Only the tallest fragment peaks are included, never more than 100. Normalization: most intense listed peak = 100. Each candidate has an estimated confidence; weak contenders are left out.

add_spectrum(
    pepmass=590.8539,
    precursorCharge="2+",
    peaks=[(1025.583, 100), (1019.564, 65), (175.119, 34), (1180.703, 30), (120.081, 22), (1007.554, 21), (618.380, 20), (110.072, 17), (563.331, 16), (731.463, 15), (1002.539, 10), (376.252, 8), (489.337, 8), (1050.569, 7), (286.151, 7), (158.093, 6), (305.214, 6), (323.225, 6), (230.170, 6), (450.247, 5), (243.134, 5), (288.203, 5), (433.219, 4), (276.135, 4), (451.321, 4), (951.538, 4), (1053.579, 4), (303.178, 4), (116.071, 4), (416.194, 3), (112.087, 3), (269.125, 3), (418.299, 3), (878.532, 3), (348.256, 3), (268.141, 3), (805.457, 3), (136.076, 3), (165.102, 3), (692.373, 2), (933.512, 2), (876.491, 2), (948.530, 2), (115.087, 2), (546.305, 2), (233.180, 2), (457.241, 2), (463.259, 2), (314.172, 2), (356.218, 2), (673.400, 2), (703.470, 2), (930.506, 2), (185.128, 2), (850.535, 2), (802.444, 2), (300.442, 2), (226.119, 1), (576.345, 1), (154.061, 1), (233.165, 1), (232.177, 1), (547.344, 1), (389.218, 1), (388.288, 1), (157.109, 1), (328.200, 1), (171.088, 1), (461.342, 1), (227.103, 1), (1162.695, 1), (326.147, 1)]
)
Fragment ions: y1 = 175.119; y2 = 303.178; y3 = 450.247; y4 = 563.331; y5 = 692.373; y6 = 805.457; b1 = 376.252; b2 = 489.337; b3 = 618.380; b4 = 731.463; b5 = 878.532; y1-H2O = 157.109; y1-NH3 = 158.093; y2-NH3 = 286.151; y3-NH3 = 433.219; y4-NH3 = 546.305; a1 = 348.256; a2 = 461.342; a4 = 703.470; a5 = 850.535; precursor = 1180.703; internal IEL = 356.218; internal LFQ = 389.218; immonium R-NH3 = 112.087; immonium F = 120.081; tag ion = 305.214
Match: [TMTpro]-AIELFQR (near certain)
Chemical formula: C48[13C]7H90N12[15N]2O14
Monoisotopic mass: 1179.6936 Da
Mass error: -0.3 ppm
Explained intensity: 40%
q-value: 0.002
Measured neutral mass: 1179.693 Da

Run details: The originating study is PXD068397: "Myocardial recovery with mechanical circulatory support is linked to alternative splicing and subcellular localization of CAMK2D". The material is from Homo sapiens. The proteins underwent trypsin digestion. Instrument: Q Exactive HF-X. Fragments with a clear isotope pattern were recalculated as singly charged ions.